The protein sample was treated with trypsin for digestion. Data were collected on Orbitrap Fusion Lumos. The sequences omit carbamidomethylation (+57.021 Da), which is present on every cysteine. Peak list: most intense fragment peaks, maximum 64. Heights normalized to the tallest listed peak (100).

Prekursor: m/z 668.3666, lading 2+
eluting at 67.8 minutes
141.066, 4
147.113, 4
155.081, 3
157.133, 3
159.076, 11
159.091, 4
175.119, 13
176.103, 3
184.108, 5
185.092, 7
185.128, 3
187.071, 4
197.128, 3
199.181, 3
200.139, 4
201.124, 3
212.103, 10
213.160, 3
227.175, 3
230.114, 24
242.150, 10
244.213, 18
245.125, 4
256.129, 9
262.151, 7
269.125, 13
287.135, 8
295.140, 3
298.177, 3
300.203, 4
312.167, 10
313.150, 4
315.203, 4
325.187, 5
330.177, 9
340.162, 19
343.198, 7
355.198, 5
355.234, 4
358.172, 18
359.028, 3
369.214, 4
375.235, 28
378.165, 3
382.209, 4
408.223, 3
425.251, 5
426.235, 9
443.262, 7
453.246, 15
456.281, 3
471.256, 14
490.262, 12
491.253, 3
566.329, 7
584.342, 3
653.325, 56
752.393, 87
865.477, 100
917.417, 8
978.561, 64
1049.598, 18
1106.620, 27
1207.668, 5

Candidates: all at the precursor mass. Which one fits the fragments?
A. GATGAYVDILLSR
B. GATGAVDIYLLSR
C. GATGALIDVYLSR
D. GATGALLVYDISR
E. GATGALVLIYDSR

GATGALLVYDISR, candidate D. In terms of matched b and y ions, the counts are 10 for A, 10 for B, 14 for C, 16 for D and 12 for E.

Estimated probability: 99%
Fragment assignments: y7 865.477, y6 752.393, y8 978.561, y5 653.325, y3 375.235, y10 1106.620, b3 230.114, b5-H2O 340.162, y9 1049.598, b5 358.172, b6-H2O 453.246, b6 471.256, y1 175.119, b4-H2O 269.125, y4 490.262, int TG 159.076, b3-H2O 212.103, int GAL 242.150, a5 330.177, b4 287.135, b7-H2O 566.329, a6 443.262, y2 262.151, int TGAL 343.198, y11 1207.668, int TG-H2O 141.066, y2-NH3 245.125, int GALL 355.234, b7 584.342, int LVYD 491.253, int LL 227.175, int LL-CO 199.181, int IS 201.124, int AL 185.128, int VYD 378.165, int LV 213.160, int AL-CO 157.133